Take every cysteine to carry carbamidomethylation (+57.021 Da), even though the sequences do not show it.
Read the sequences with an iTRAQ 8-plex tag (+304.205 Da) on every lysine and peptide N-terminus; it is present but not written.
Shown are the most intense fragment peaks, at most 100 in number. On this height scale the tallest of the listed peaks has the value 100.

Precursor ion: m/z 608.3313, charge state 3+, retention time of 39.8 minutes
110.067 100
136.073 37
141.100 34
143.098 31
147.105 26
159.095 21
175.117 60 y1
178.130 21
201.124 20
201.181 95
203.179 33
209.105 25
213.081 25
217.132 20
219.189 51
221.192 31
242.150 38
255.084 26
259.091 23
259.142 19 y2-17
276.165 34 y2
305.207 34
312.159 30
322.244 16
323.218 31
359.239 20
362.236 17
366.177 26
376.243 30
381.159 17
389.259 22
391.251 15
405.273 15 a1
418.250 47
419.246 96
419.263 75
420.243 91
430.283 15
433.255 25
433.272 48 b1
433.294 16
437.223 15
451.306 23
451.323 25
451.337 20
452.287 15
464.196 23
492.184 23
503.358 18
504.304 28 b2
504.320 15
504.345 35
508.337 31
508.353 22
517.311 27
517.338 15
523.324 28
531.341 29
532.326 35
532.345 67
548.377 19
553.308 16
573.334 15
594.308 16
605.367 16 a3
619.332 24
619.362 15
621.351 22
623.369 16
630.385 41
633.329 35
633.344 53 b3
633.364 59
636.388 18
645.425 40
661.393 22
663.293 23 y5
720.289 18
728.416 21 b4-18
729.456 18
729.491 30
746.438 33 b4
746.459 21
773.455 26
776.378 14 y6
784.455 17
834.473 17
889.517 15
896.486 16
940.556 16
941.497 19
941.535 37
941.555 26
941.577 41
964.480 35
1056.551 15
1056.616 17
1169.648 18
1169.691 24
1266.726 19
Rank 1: QAEIISTIEEETR 90%
Monoisotopic mass: 1821.9627 Da | Precursor mass error: +5.1 ppm | Cleavages seen: 8 of 12 | Species: Arachis hypogaea

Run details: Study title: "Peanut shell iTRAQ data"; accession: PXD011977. Material from Arachis hypogaea was analysed. The sample: run type: fraction series; material: shell; extract: high-pH reversed-phase peptide fraction; itraq channels: mixed treatment conditions. Enzymatic digestion was performed using trypsin. The instrument was TripleTOF 5600.